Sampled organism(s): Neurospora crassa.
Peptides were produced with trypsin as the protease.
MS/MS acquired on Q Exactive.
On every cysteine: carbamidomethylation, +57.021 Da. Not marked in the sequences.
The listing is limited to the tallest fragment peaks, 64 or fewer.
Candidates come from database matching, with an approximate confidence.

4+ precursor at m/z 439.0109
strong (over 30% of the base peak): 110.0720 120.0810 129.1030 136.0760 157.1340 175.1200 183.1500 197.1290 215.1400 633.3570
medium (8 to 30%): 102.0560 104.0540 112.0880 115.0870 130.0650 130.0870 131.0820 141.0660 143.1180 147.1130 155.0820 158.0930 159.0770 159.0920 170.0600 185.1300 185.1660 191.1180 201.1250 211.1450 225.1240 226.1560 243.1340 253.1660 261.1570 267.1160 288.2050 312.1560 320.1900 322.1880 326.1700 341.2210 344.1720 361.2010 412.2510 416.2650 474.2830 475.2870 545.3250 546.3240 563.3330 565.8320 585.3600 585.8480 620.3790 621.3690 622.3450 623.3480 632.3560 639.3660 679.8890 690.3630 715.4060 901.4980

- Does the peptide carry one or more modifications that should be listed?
  Nope.

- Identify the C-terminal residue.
  Residue: arginine (R).

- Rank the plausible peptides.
  IPLAIDGLHAIPPNRR, near certain, 99%

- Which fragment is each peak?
  175.1200  y1
183.1500  a2
110.0720  immonium H
565.8320  y10++
211.1450  b2
623.3480  y11++
158.0930  y1-NH3
679.8890  y12++
639.3660  y5
622.3450  y5-NH3
322.1880  LHA internal
320.1900  y5++
412.2510  y7++
112.0880  immonium R-NH3
715.4060  y13++

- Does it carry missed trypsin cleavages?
  1 skipped, after R15.

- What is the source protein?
  Acyl-CoA synthetase (NCU04380, Q7RZ92), residues 37 to 52.